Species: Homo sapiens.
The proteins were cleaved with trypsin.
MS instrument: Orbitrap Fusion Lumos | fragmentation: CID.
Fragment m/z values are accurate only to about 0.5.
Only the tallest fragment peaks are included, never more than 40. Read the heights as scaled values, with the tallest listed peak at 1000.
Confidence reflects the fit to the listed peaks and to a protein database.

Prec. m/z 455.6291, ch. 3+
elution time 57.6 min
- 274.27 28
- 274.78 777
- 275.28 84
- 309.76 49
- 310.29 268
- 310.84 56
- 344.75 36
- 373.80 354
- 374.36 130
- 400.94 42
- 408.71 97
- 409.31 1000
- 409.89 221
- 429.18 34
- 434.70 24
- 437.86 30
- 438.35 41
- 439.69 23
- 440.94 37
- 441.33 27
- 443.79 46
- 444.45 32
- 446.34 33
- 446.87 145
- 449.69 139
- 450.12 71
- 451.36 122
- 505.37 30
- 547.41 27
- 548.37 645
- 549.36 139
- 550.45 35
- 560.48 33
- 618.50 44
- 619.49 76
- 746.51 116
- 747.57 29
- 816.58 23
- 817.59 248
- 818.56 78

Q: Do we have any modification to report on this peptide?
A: Yes. Mods: a TMTpro tag on the N-terminus and a TMTpro tag on K7.

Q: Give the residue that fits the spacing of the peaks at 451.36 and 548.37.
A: Observed difference: 97.01. Matching residue: proline (P). Residue mass: 97.05.

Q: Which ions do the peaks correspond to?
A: 451.36 is y(1) +K[TMTpro] | 548.37 is y(2) +P | 274.78 is y(2)++ | 619.49 is y(3) +A | 505.37 is b(2) +[TMTpro]-TV | 618.50 is b(3) +L | 746.51 is b(4) +Q | 373.80 is b(4)++ | 817.59 is b(5) +A | 409.31 is b(5)++ | 449.69 is prec-H2O+++ | 549.36 is y(2) isotope | 818.56 is b(5) isotope

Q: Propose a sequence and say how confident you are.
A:
- [TMTpro]-TVLQAPK[TMTpro] (secure, 99%)

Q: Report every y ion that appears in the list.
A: y1, y2 and y3.

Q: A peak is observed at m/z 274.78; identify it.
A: For m/z 274.78, the assignment is y(2)++: the last 2 residues (PK), charge 2+.